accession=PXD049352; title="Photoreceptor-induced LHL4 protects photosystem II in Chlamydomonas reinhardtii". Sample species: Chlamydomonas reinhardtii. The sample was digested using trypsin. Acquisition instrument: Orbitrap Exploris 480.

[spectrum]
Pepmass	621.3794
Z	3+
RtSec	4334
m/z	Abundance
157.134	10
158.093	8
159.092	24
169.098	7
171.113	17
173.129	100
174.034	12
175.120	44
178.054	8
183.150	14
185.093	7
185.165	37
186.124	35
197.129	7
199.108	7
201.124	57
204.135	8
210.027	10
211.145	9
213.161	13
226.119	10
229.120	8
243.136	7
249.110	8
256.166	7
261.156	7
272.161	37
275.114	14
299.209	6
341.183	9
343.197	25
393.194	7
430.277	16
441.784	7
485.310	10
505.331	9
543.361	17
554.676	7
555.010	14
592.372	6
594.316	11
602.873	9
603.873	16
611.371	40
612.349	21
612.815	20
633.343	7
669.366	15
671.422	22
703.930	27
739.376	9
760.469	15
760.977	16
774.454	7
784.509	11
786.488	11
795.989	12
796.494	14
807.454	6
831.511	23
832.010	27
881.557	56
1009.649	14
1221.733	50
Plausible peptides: {"SLAALGKPDKPLQLAALR": "99%"}
Calculated monoisotopic mass: 1861.1149 Da
Explained intensity: 68%
Bonds covered: 13 of 17
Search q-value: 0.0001
Organism: Chlamydomonas reinhardtii
Precursor neutral mass: 1861.116 Da
Explained peaks:
m/z 175.120: y1
m/z 430.277: y4
m/z 543.361: y5
m/z 671.422: y6
m/z 784.509: y7
m/z 881.557: y8
m/z 1009.649: y9
m/z 505.331: y9^2
m/z 1221.733: y11
m/z 611.371: y11^2
m/z 703.930: y13^2
m/z 760.469: y14^2
m/z 795.989: y15^2
m/z 831.511: y16^2
m/z 554.676: y16^3
m/z 592.372: y17^3
m/z 201.124: b2
m/z 272.161: b3
m/z 343.197: b4
m/z 158.093: y1-NH3
m/z 173.129: a2
m/z 171.113: int(LG)
m/z 183.150: int(PL-CO)
m/z 186.124: int(GK)
m/z 211.145: int(PL)
m/z 256.166: int(LAA)
m/z 299.209: int(LGK)
m/z 341.183: int(KPD)
m/z 555.010: y16^3 M+1
m/z 760.977: y14^2 M+1
m/z 796.494: y15^2 M+1
m/z 832.010: y16^2 M+1